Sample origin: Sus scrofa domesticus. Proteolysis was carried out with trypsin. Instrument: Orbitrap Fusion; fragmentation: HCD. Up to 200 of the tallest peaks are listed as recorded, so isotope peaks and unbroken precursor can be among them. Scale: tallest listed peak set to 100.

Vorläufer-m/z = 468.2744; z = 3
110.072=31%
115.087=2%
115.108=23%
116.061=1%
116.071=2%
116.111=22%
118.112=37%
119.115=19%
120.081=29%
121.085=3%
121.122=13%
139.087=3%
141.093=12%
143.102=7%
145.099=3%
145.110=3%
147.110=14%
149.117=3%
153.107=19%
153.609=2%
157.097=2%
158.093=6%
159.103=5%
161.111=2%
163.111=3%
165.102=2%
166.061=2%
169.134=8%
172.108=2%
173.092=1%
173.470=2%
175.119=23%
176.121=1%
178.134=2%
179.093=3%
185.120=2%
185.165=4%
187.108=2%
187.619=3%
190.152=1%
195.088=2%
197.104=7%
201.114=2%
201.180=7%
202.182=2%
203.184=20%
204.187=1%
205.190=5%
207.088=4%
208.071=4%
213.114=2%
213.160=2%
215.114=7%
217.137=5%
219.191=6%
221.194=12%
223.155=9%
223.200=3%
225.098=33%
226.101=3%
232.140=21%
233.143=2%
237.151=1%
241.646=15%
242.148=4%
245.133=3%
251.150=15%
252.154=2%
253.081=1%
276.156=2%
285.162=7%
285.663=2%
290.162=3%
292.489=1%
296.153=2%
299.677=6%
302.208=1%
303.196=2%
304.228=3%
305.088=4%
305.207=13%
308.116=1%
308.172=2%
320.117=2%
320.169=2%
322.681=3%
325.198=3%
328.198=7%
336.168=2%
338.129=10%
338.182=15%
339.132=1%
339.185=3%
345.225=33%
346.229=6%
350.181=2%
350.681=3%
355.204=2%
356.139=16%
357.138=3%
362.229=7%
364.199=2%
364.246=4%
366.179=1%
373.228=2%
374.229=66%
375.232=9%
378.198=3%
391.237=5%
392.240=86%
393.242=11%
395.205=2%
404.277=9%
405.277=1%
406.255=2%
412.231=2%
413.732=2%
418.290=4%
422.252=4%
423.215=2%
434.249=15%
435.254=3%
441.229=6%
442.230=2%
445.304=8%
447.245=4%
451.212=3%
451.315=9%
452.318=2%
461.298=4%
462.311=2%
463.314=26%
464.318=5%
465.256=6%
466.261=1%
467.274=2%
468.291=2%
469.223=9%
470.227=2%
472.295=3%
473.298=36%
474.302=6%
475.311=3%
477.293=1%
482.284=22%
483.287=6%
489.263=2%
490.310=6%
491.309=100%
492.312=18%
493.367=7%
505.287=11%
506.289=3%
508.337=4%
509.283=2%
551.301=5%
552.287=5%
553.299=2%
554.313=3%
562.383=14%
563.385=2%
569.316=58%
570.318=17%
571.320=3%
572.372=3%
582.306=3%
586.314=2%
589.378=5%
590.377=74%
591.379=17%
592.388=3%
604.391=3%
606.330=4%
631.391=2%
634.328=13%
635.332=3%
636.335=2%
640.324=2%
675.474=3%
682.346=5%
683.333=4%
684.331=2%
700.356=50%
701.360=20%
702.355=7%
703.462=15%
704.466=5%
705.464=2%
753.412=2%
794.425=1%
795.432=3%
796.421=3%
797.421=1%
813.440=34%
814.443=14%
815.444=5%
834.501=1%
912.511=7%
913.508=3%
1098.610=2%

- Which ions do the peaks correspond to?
  110.072: imm(H) | 115.108: reporter ion | 116.111: reporter ion | 118.112: reporter ion | 119.115: reporter ion | 121.122: reporter ion | 158.093: y1-NH3 | 175.119: y1 | 176.121: y1 13C | 185.165: internal VL-CO | 197.104: internal SH-CO | 207.088: internal SH-H2O | 213.160: internal VL | 215.114: y2-NH3 | 217.137: internal LM-CO | 223.155: internal HL-CO | 225.098: internal SH | 226.101: internal SH 13C | 232.140: y2 | 233.143: y2 13C | 241.646: y4^2 | 242.148: y4^2 13C | 245.133: internal LM | 251.150: internal HL | 252.154: internal HL 13C | 276.156: y5-H2O^2 | 285.162: y5^2 | 285.663: y5^2 13C | 308.172: internal HLG | 320.169: internal SHL-H2O | 328.198: y3-NH3 | 338.129: internal MSH-H2O | 338.182: internal SHL | 339.132: internal MSH-H2O 13C | 339.185: internal SHL 13C | 345.225: y3 | 346.229: y3 13C | 350.681: y6^2 | 356.139: internal MSH | 364.246: a1 | 395.205: internal SHLG | 463.314: a2 | 464.318: a2 13C | 465.256: y4-NH3 | 466.261: y4-NH3 13C | 469.223: internal LMSH | 470.227: internal LMSH 13C | 473.298: b2-H2O | 474.302: b2-H2O 13C | 482.284: y4 | 483.287: y4 13C | 491.309: b2 | 492.312: b2 13C | 551.301: y5-H2O | 552.287: y5-NH3 | 562.383: a3 | 563.385: a3 13C | 569.316: y5 | 570.318: y5 13C | 571.320: y5 13C2 | 572.372: b3-H2O | 590.377: b3 | 591.379: b3 13C | 592.388: b3 13C2 | 675.474: a4 | 682.346: y6-H2O | 683.333: y6-NH3 | 684.331: y6-NH3 13C | 700.356: y6 | 701.360: y6 13C | 703.462: b4 | 704.466: b4 13C | 705.464: b4 13C2 | 795.432: y7-H2O | 796.421: y7-NH3 | 797.421: y7-NH3 13C | 813.440: y7 | 814.443: y7 13C | 815.444: y7 13C2 | 834.501: b5 | 912.511: y8 | 913.508: y8 13C

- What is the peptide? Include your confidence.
    (+304.21)-SVVLMSHLGR [99%]

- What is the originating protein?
  Phosphoglycerate kinase 1 (PGK1, Q7SIB7), residues 57 to 66 (not unique: other genes encoding it, 5).

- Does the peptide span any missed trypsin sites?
  Missed sites: 0.

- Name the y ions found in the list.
  y1, y2, y3, y4, y5, y6, y7 and y8.